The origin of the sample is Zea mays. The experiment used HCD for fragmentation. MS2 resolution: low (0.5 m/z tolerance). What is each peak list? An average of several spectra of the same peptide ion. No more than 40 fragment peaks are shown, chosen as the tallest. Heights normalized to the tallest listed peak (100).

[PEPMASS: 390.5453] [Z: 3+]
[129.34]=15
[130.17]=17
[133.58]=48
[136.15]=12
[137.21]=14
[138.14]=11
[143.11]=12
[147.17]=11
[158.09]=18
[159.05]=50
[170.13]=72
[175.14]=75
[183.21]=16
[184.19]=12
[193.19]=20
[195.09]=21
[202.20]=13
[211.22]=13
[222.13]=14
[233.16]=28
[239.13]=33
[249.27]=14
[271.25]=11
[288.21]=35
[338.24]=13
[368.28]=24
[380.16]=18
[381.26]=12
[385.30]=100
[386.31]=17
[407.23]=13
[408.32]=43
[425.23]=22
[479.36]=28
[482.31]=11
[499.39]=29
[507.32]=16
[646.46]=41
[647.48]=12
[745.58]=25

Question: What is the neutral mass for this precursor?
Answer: Neutral mass = 3 × (m/z − 1.00728) = 1168.614 Da.

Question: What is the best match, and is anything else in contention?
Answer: WTHVFNPLR
Confidence: 99%
Close rivals: none close

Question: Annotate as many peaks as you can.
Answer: [(159.05, "Imm-W"), (175.14, "y1"), (193.19, "y3^2"), (271.25, "y2-NH3"), (288.21, "y2 or b2"), (368.28, "y3-NH3"), (385.30, "y3"), (386.31, "y3 M+1"), (407.23, "b3-H2O"), (425.23, "b3"), (482.31, "y4-NH3"), (499.39, "y4"), (646.46, "y5"), (647.48, "y5 M+1"), (745.58, "y6")]

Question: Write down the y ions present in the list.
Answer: y1, y3, y4, y5 and y6.